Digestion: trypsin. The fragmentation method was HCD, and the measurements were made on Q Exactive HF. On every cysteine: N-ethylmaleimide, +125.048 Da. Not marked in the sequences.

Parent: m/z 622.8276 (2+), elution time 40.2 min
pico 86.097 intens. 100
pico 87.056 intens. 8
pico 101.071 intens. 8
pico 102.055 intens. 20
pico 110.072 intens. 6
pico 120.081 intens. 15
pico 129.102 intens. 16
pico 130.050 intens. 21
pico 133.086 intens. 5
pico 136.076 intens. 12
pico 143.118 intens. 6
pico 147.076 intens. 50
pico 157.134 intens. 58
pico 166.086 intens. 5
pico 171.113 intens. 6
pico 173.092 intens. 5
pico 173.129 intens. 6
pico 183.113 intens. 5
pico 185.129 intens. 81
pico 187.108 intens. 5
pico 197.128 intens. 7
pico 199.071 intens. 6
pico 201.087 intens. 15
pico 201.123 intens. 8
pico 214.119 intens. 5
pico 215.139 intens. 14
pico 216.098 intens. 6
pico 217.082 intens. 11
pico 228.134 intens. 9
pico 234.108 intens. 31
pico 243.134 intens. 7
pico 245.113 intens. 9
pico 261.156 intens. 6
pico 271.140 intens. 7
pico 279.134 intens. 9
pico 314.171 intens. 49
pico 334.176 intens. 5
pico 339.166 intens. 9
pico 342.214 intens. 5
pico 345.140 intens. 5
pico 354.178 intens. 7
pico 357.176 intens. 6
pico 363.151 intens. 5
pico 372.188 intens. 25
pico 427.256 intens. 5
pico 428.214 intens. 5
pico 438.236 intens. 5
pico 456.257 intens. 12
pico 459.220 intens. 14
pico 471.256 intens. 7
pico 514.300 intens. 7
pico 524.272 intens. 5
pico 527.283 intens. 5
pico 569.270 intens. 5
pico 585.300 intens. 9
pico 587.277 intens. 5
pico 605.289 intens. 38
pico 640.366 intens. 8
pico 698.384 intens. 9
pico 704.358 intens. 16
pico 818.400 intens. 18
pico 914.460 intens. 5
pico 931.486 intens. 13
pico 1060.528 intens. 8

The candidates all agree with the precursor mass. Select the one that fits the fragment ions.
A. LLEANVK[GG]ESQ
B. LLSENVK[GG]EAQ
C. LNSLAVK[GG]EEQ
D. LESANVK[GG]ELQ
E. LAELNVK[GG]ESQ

E, which is LAELNVK[GG]ESQ.

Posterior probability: 0.99
Assigned peaks: immonium L/I = 86.10 | immonium N = 87.06 | immonium Q = 101.07 | immonium E = 102.06 | y1-NH3 = 130.05 | y1 = 147.08 | a2 = 157.13 | int AE-CO = 173.09 | b2 = 185.13 | int AE = 201.09 | int NV = 214.12 | int EL-CO = 215.14 | y2-H2O = 216.10 | y2-NH3 = 217.08 | int LN = 228.13 | y2 = 234.11 | int EL = 243.13 | b3 = 314.17 | int ELN-H2O = 339.17 | int VK[GG] = 342.21 | y3-H2O = 345.14 | int K[GG]E-H2O = 354.18 | int ELN = 357.18 | y3 = 363.15 | int K[GG]E = 372.19 | b4 = 427.26 | int AELN = 428.21 | int NVK[GG] = 456.26 | int K[GG]ES = 459.22 | int VK[GG]E = 471.26 | b5-NH3 = 524.27 | int NVK[GG]E = 585.30 | y4-H2O = 587.28 | y4 = 605.29 | b6 = 640.37 | y5 = 704.36 | y6 = 818.40 | y7-NH3 = 914.46 | y7 = 931.49 | y8 = 1060.53